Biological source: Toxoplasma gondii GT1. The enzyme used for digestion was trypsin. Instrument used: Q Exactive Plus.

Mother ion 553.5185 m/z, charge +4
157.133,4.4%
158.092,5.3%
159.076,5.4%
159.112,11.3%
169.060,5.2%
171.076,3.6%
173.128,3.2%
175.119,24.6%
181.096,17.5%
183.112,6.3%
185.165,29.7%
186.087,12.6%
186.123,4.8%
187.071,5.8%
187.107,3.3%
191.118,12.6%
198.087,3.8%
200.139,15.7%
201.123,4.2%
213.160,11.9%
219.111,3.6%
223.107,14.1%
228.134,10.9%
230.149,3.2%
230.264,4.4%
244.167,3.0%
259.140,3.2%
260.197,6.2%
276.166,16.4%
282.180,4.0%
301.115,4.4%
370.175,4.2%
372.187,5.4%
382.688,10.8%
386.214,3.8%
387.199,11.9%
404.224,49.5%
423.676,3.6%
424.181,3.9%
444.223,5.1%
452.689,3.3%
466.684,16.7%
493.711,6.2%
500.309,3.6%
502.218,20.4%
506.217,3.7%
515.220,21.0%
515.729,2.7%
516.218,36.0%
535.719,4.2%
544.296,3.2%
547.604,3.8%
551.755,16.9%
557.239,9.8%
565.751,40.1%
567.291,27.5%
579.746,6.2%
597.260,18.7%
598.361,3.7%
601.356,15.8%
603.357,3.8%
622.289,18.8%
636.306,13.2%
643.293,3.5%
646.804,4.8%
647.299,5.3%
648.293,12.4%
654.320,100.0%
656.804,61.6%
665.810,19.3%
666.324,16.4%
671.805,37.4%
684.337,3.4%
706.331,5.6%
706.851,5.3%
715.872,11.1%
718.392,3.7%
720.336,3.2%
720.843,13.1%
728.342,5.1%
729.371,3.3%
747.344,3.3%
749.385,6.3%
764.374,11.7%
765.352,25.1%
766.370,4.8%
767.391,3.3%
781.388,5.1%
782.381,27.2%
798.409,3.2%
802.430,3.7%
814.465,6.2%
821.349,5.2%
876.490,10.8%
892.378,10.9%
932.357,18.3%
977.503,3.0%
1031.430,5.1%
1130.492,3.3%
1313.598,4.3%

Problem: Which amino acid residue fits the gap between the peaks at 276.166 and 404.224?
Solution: Taking the difference yields 128.058, in agreement with glutamine (Q), residue mass 128.059.

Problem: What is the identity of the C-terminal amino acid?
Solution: R = arginine.

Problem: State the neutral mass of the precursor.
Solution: 2210.045 Da, found by subtracting 1.00728 from the m/z and multiplying the difference by 4.

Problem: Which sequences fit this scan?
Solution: ANNDNEHHVVLSVQSYQTR, probability 99%

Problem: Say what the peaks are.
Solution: y1+ at 175.119; y2+ at 276.166; y3+ at 404.224; y4+ at 567.291; y5+ at 654.320; y6+ at 782.381; b2+ at 186.087; b8+ at 932.357; b8++ at 466.684; b9+ at 1031.430; b9++ at 516.218; b10+ at 1130.492; b10++ at 565.751; b11++ at 622.289; b12++ at 665.810; y2-NH3+ at 259.140; y3-H2O+ at 386.214; y3-NH3+ at 387.199; y5-H2O+ at 636.306; y6-H2O+ at 764.374; y6-NH3+ at 765.352; y6-H2O++ at 382.688; b2-NH3+ at 169.060; b10-NH3++ at 557.239; b12-NH3+ at 1313.598; b12-H2O++ at 656.804; b13-H2O++ at 706.331; a2+ at 158.092; internal-SV-CO at 159.112; internal-LS-CO at 173.128; internal-LS-H2O at 183.112; internal-VL-CO at 185.165; internal-SV at 187.107; internal-VQ-CO at 200.139; internal-LS at 201.123; internal-VL at 213.160; internal-VQ at 228.134

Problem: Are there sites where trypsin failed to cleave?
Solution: Count: 0.

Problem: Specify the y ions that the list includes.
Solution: y1, y2, y3, y4, y5 and y6.

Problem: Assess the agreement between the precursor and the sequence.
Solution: Theory gives m/z 553.5189; the error is then -0.7 ppm.